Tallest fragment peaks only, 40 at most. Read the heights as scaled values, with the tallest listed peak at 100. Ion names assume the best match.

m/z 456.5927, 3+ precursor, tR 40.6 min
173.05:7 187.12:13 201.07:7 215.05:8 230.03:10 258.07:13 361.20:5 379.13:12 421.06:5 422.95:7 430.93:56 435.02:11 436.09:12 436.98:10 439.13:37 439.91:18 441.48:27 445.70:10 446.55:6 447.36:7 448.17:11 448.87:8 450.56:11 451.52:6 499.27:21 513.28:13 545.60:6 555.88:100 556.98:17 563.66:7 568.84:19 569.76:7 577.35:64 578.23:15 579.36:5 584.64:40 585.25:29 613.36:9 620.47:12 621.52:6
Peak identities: 379.13 -> y6^2; 555.88 -> y9^2 +LQL; 620.47 -> y10^2 +E; 258.07 -> b2 +(cam)-AE; 230.03 -> a2; 499.27 -> b4 or y8^2
Potential peptides:
* (cam)-AELQLDLQKPR (0.35)
* TVGQLYKESLTK isolated at M+1 (0.15)
* AE(cam)LQLDLQKPR (0.10)
Observed mass: 1366.756 Da

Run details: The digestion used trypsin. The technique used to fragment the peptides was CID. The fragment scans are low resolution (about ±0.5 m/z).